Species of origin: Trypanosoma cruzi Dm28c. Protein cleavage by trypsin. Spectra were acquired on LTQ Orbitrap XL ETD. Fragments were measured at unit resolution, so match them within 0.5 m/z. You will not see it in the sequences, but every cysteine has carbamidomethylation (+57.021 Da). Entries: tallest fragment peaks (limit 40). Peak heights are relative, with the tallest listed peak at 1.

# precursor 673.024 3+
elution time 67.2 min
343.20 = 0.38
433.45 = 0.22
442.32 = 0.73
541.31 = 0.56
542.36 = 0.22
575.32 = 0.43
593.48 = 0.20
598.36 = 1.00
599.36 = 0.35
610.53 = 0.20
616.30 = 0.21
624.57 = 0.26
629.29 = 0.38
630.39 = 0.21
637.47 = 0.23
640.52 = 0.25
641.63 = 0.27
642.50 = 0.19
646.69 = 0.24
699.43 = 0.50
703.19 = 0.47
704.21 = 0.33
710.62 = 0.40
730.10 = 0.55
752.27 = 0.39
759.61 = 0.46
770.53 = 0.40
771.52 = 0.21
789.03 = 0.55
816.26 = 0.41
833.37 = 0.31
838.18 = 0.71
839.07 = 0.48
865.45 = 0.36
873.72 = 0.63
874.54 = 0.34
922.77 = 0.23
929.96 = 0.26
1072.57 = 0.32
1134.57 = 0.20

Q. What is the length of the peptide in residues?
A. 18 amino acid residues.

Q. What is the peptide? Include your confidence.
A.
#1 DMWEKPFSIIATGVVAPR | very strong, 99%

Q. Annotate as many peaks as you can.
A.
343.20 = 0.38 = y3
433.45 = 0.22 = y9-H2O++
442.32 = 0.73 = y4
541.31 = 0.56 = y5
542.36 = 0.22 = ?
575.32 = 0.43 = ?
593.48 = 0.20 = ?
598.36 = 1.00 = y6
599.36 = 0.35 = y6 13C
610.53 = 0.20 = ?
616.30 = 0.21 = ?
624.57 = 0.26 = b10++
629.29 = 0.38 = ?
630.39 = 0.21 = ?
637.47 = 0.23 = ?
640.52 = 0.25 = ?
641.63 = 0.27 = ?
642.50 = 0.19 = ?
646.69 = 0.24 = ?
699.43 = 0.50 = y7
703.19 = 0.47 = ?
704.21 = 0.33 = ?
710.62 = 0.40 = b12++
730.10 = 0.55 = ?
752.27 = 0.39 = ?
759.61 = 0.46 = ?
770.53 = 0.40 = y8
771.52 = 0.21 = y8 13C
789.03 = 0.55 = ?
816.26 = 0.41 = ?
833.37 = 0.31 = ?
838.18 = 0.71 = b15++
839.07 = 0.48 = ?
865.45 = 0.36 = ?
873.72 = 0.63 = b16++
874.54 = 0.34 = ?
922.77 = 0.23 = ?
929.96 = 0.26 = ?
1072.57 = 0.32 = ?
1134.57 = 0.20 = b9

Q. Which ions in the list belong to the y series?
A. y3, y4, y5, y6, y7 and y8.